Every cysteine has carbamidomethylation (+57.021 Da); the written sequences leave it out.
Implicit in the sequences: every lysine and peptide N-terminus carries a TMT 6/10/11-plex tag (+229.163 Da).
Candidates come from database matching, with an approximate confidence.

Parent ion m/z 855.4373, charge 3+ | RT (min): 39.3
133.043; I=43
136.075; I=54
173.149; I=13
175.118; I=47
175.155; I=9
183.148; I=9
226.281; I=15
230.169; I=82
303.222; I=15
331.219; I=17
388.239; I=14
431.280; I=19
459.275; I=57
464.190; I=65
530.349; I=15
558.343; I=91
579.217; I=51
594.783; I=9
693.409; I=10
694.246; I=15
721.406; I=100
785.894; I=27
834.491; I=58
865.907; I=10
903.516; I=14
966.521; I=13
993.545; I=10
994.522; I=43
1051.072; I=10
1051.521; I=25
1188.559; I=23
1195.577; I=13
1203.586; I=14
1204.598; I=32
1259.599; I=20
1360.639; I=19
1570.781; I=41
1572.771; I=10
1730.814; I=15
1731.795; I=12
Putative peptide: TGAVYLCPLTAHKDDCER (confidence 0.99)
Calculated mass: 2563.2929 Da | Precursor error: -1.1 ppm | Matched intensity: 85% | Bond coverage: 14 of 17 | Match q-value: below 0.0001 | Protein match: Integrin alpha-3 (ITGA3, P26006) | Residues: 88-105 | Stretches of unproven order: P8-L9, H12-K13, C16-E17
Peak annotations: [(133.043, "C(cam) immonium"), (136.075, "Y immonium"), (175.118, "y(1)"), (230.169, "intact tag"), (303.222, "a(1)"), (331.219, "b(1)"), (388.239, "b(2)"), (431.280, "a(3)"), (459.275, "b(3)"), (464.190, "y(3)"), (530.349, "a(4)"), (558.343, "b(4)"), (579.217, "y(4)"), (594.783, "y(7)^2"), (693.409, "a(5)"), (694.246, "y(5)"), (721.406, "b(5)"), (785.894, "y(11)^2"), (834.491, "b(6)"), (865.907, "y(12)^2"), (966.521, "a(7)"), (993.545, "b(14)^2"), (994.522, "b(7)"), (1188.559, "y(7)"), (1259.599, "y(8)"), (1360.639, "y(9)"), (1570.781, "y(11)"), (1730.814, "y(12)")]

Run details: Origin (species): Homo sapiens. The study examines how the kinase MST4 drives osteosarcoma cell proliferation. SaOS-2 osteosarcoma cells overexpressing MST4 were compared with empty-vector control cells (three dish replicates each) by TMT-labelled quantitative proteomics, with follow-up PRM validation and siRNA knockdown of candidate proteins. The sample: strain: SaOS-2; material: osteosarcoma cells; tmt mix: MST4 overexpression and empty vector control, three replicates each. Proteolysis: trypsin. How were the spectra acquired? On Orbitrap Fusion, using HCD.